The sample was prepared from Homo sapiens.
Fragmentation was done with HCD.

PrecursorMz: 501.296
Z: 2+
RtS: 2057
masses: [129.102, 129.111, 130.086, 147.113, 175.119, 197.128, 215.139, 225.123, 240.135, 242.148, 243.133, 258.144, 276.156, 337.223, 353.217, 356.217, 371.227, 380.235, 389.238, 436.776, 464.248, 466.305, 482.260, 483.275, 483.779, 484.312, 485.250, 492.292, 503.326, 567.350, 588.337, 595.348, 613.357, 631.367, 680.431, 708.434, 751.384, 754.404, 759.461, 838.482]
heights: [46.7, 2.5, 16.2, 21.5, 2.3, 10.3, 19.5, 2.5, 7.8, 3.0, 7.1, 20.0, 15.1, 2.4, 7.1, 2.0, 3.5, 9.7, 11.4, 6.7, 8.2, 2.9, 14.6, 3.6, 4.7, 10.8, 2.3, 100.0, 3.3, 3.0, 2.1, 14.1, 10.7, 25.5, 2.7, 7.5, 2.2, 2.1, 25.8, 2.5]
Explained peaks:
- y1, 147.113
- y2, 276.156
- y3, 389.238
- y5, 631.367
- y6, 759.461
- y6^2+, 380.235
- y7^2+, 436.776
- b2, 243.133
- b3, 371.227
- b5, 613.357
- y1-H2O, 129.102
- y1-NH3, 130.086
- y2-H2O, 258.144
- y4-H2O, 484.312
- b2-H2O, 225.123
- b3-H2O, 353.217
- b4-H2O, 482.260
- b5-H2O, 595.348
- b6-H2O, 708.434
- a2, 215.139
- precursor-H2O^2+, 492.292
- int ELL, 356.217
Rank 1: ELKELLEK
Est. probability: 99%
Mods: none; Molecular formula: C45H80N10O15; Calculated monoisotopic mass: 1000.5805 Da; Residues the ladder does not order: E4-L5